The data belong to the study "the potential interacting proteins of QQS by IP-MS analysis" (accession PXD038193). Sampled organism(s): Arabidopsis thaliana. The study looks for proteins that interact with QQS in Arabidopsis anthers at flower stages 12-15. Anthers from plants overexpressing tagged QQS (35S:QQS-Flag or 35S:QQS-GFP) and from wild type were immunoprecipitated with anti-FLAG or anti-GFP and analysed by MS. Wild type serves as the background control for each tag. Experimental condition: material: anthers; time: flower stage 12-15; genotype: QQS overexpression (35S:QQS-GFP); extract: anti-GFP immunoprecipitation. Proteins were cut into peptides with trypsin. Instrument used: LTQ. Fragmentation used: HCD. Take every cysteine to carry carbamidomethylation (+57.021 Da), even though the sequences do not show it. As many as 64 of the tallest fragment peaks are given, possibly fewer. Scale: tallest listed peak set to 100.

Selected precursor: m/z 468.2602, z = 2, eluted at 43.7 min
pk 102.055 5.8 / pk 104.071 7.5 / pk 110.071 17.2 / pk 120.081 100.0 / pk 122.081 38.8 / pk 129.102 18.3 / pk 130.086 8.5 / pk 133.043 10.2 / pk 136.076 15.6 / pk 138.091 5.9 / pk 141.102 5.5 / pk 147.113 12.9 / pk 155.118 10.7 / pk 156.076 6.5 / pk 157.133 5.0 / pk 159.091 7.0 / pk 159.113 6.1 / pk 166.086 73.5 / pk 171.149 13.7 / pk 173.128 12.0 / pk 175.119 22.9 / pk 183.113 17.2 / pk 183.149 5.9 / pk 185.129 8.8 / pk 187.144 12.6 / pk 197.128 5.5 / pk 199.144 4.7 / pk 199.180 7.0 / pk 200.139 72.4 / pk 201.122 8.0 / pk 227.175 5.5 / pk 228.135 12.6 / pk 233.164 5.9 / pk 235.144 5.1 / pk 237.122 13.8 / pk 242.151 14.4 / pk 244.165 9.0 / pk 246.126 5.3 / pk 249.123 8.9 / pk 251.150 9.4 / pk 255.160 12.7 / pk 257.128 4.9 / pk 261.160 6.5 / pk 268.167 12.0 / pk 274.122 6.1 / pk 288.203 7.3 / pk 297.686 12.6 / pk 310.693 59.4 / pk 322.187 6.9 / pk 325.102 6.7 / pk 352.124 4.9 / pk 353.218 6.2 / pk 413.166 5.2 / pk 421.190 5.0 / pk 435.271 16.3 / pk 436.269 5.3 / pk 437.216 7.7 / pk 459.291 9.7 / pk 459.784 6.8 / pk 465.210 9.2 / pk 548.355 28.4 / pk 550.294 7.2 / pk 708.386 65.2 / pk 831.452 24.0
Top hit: NLCLFLR, very high, 98%
Mods: only the fixed ones
Formula: C42H70N12O10S
Precursor error: -0.0 ppm
Intensity explained: 35%
Cleavages seen: 5 of 6
Species: Arabidopsis thaliana
Precursor neutral mass: 934.506 Da
Residues the ladder does not order: N1-L2
Interpreted peaks: 120.081 [F immonium], 200.139 [a2], 708.386 [y5], 548.355 [y4], 175.119 [y1], 435.271 [y3], 228.135 [b2], 133.043 [C(cam) immonium], 288.203 [y2], 421.190 [int CLF]